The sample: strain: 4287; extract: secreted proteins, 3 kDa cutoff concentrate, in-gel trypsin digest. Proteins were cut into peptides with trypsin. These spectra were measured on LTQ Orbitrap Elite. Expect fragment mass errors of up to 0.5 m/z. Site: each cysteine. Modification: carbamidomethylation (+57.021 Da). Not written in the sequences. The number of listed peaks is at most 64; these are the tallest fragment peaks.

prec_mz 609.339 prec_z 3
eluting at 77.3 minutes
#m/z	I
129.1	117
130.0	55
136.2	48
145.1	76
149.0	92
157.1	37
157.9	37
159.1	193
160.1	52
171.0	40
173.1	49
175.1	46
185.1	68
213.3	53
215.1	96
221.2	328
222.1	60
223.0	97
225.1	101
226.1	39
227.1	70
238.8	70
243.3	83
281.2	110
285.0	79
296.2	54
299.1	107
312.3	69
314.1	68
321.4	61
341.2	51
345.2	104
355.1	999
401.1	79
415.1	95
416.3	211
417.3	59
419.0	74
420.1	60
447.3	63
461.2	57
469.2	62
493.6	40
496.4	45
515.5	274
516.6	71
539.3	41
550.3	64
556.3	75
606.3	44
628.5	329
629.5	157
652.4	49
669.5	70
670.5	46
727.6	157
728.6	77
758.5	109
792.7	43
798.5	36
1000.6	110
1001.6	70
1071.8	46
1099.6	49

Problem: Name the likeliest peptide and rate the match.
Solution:
- GGKPESIESDVVLVAIGR [0.99]

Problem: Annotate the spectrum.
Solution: y1 at 175.1, y3 at 345.2, y4 at 416.3, y5 at 515.5, y6 at 628.5, y7 at 727.6, y15²⁺ at 792.7, b3 at 243.3, b5 at 469.2, b6 at 556.3, b7 at 669.5, b8 at 798.5, b10 at 1000.6, b11 at 1099.6, b3-H2O at 225.1, b7-NH3 at 652.4, y2-NH3 or a3 at 215.1, y4 isotope at 417.3, y5 isotope at 516.6, y6 isotope at 629.5, y7 isotope at 728.6, b10 isotope at 1001.6

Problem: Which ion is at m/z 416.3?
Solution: Peak at m/z 416.3, assigned y4: the last 4 residues (AIGR), charge 1+.

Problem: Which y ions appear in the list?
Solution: y1, y3, y4, y5, y6, y7 and y15.